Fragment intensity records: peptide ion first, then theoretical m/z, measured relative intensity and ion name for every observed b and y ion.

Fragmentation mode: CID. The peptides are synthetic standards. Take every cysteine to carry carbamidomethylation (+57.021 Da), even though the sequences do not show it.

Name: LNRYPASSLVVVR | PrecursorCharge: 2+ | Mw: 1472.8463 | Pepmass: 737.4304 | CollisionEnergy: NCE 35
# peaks
672.4403[100] y6
715.3886[65] b6
927.5622[59] y9
1090.6255[37] y10
623.8669[28] y11^2+
644.3515[26] b5
830.5094[25] y8
415.7584[18] y8^2+
1101.6051[17] b10
1299.7419[17] b12
384.2354[16] b3
1200.6736[15] b11
547.2987[11] b4
551.3062[10] b10^2+
650.3746[9] b12^2+
585.4083[8] y5
1246.7267[8] y11
1002.5367[6] b9
802.4206[6] b7
472.3242[6] y4
759.4723[6] y7
889.4526[5] b8
445.2299[5] b8^2+
358.1979[5] b6^2+
373.2558[5] y3
464.2847[5] y9^2+
274.1874[3] y2
228.1343[2] b2
380.2398[1] y7^2+
END

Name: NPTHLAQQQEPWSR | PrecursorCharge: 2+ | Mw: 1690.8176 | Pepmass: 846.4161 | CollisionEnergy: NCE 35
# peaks
1129.5385[100] y9
545.2831[93] y4
690.3444[92] y11^2+
740.8682[71] y12^2+
1147.5491[53] b10
1242.6226[49] y10
789.3946[44] y13^2+
1058.5013[35] y8
1379.6815[30] y11
674.3256[29] y5
930.4428[26] y7
802.3842[25] y6
762.3893[23] b7
563.2936[18] b5
1430.6812[17] b12
634.3307[17] b6
890.4479[15] b8
262.1510[14] y2
1018.5065[11] b9
450.2096[9] b4
1517.7131[7] b13
448.2303[3] y3
1480.7291[3] y12
1244.6018[3] b11
759.3602[2] b13^2+
313.1506[2] b3
445.7276[2] b8^2+
574.2782[1] b10^2+
529.7543[1] y8^2+
END

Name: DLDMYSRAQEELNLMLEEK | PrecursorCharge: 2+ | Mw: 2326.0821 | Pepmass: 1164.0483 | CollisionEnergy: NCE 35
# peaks
839.8907[100] b14^2+
1338.5631[80] b11
1678.7742[68] b14
1451.6471[67] b12
649.3225[63] y5
1809.8146[61] b15
1209.5205[59] b10
1080.4779[55] b9
1565.6901[49] b13
1118.5762[49] y9
518.2820[45] y4
989.5336[45] y8
876.4495[42] y7
1922.8987[34] b16
1049.9928[31] y17^2+
881.3822[31] b7
762.4066[29] y6
1247.6188[26] y10
952.4193[23] b8
783.3486[21] b13^2+
1446.7145[20] y12
845.4274[18] y14^2+
1090.9956[16] b18^2+
726.3272[15] b12^2+
905.4109[14] b15^2+
405.1980[12] y3
926.9591[12] y15^2+
1375.6774[10] y11
669.7852[9] b11^2+
1689.8477[9] y14
1026.4742[9] b17^2+
638.2490[7] b5
961.9529[7] b16^2+
344.1452[5] b3
475.1857[5] b4
801.9114[5] y13^2+
1602.8156[3] y13
605.2639[3] b10^2+
624.3130[2] y10^2+
540.7426[2] b9^2+
1852.9109[2] y15
688.3423[1] y11^2+
1983.9514[1] y16
END

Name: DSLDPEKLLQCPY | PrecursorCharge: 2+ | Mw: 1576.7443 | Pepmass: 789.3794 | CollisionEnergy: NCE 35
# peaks
1139.5942[100] b10
1299.6249[93] b11
439.1646[59] y3
1011.5357[48] b9
1147.5817[40] y9
279.1339[39] y2
567.2231[19] y4
898.4517[17] b8
650.3161[15] b11^2+
680.3073[13] y5
431.1772[12] b4
698.8425[11] b12^2+
574.2944[9] y9^2+
1262.6085[7] y10
921.4863[6] y7
688.3500[5] y11^2+
657.2726[4] b6
631.8079[3] y10^2+
731.8660[3] y12^2+
793.3913[2] y6
316.1503[2] b3
1050.5288[1] y8
570.3008[1] b10^2+
528.2300[1] b5
1396.6777[1] b12
525.7681[1] y8^2+
461.2468[1] y7^2+
393.1874[1] b7^2+
506.2715[1] b9^2+
449.7295[1] b8^2+
1375.6926[1] y11
1462.7246[1] y12
END

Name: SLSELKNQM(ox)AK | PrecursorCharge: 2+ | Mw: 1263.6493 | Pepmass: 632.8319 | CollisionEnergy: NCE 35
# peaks
532.7739[100] y9^2+
607.2868[68] y5
735.3818[52] y6
848.4658[38] y7
1064.5405[25] y9
424.7366[15] y7^2+
530.2820[14] b5
1118.5510[11] b10
524.2606[11] b9^2+
417.1980[10] b4
589.3159[10] y10^2+
977.5084[9] y8
1047.5139[9] b9
493.2439[9] y4
201.1234[8] b2
772.4199[8] b7
218.1499[7] y2
365.1853[7] y3
489.2579[7] y8^2+
900.4785[7] b8
658.3770[5] b6
288.1554[4] b3
559.7792[2] b10^2+
450.7429[1] b8^2+
368.1945[1] y6^2+
329.6921[1] b6^2+
386.7136[1] b7^2+
1177.6245[1] y10
304.1471[1] y5^2+
END

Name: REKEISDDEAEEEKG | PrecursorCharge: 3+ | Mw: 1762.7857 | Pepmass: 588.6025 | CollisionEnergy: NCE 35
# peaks
780.8366[100] b13^2+
716.3154[79] b12^2+
429.7194[55] b7^2+
662.2991[49] y6
487.2329[45] b8^2+
651.7941[33] b11^2+
906.3687[31] y8
543.2885[30] b4
791.3417[22] y7
333.1768[18] y3
656.3726[16] b5
1021.3956[13] y9
462.2195[13] y4
1108.4276[12] y10
551.7542[11] b9^2+
414.2459[11] b3
328.6899[10] b5^2+
858.4316[10] b7
372.2060[9] b6^2+
204.1343[8] y2
973.4585[8] b8
286.1510[6] b2
743.4046[6] b6
1102.5011[5] b9
1173.5382[4] b10
554.7175[3] y10^2+
611.2595[2] y11^2+
272.1479[2] b4^2+
1302.5808[2] b11
844.8841[2] b14^2+
675.7808[2] y12^2+
511.2014[1] y9^2+
804.3496[1] y14^2+
739.8283[1] y13^2+
591.2620[1] y5
1221.5117[1] y11
396.1745[1] y7^2+
296.1347[1] y5^2+
1431.6234[1] b12
167.0921[1] y3^2+
1350.5543[1] y12
END

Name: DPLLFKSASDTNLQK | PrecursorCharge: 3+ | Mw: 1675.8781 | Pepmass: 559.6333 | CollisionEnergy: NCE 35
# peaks
619.8224[100] y11^2+
676.3644[70] y12^2+
732.9065[40] y13^2+
326.1711[24] b3
439.2551[23] b4
805.4050[9] y7
765.8936[7] b14^2+
718.3730[6] y6
546.2882[6] y10^2+
603.3461[6] y5
586.3235[5] b5
537.7769[4] b10^2+
403.2061[4] y7^2+
213.0870[4] b2
963.4742[3] y9
502.2984[3] y4
701.8643[3] b13^2+
872.4876[3] b8
480.2635[2] b9^2+
436.7475[2] b8^2+
714.4185[2] b6
588.3008[2] b11^2+
645.3223[2] b12^2+
482.2407[1] y9^2+
388.2554[1] y3
401.2289[1] b7^2+
801.4505[1] b7
357.7129[1] b6^2+
359.6901[1] y6^2+
438.7247[1] y8^2+
959.5197[1] b9
876.4421[1] y8
302.1767[1] y5^2+
781.4329[1] y14^2+
275.1714[1] y2
1074.5466[1] b10
1175.5942[1] b11
251.6528[1] y4^2+
1289.6372[1] b12
1402.7213[1] b13
END

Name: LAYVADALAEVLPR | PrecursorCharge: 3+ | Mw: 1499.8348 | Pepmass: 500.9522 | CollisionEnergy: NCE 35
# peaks
484.3242[100] y4
385.2558[83] y3
492.2797[81] y9^2+
272.1717[47] y2
613.3668[47] y5
817.4454[34] b8
342.7056[31] y6^2+
185.1284[25] b2
704.3614[24] b7
684.4039[24] y6
175.1190[23] y1
658.8641[21] y12^2+
1017.5251[19] b10
447.2602[16] b4
888.4825[14] b9
518.2973[12] b5
1116.5935[10] b11
399.2476[10] y7^2+
633.3243[9] b6
348.1918[9] b3
577.3324[8] y11^2+
527.7982[5] y10^2+
868.5251[4] y8
307.1870[3] y5^2+
797.4880[2] y7
193.1315[1] y3^2+
1229.6776[1] b12
END

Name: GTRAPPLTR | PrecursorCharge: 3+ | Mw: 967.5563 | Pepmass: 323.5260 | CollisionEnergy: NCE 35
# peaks
242.1373[100] b5^2+
290.6637[74] b6^2+
486.3035[53] y4
389.2507[43] y3
276.1666[42] y2
347.2057[34] b7^2+
386.2146[17] b4
292.1818[15] y5^2+
405.7509[9] y7^2+
243.6554[7] y4^2+
483.2674[4] b5
159.0764[2] b2
315.1775[2] b3
175.1190[2] y1
397.7296[2] b8^2+
193.6110[1] b4^2+
456.2747[1] y8^2+
583.3562[1] y5
158.0924[1] b3^2+
138.5870[1] y2^2+
195.1290[1] y3^2+
327.7003[1] y6^2+
654.3933[1] y6
END

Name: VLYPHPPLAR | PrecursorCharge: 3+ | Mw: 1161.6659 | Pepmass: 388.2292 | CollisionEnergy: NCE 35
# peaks
475.7640[100] y8^2+
345.7059[30] y6^2+
532.3060[14] y9^2+
213.1598[12] b2
553.3456[6] y5
277.1765[5] y5^2+
394.2323[4] y7^2+
376.2231[3] b3
610.3348[1] b5
305.6710[1] b5^2+
175.1190[1] y1
456.2929[1] y4
359.2401[1] y3
690.4045[1] y6
473.2758[1] b4
354.1974[1] b6^2+
459.2658[1] b8^2+
787.4573[1] y7
180.1237[1] y3^2+
246.1561[1] y2
707.3875[1] b6
END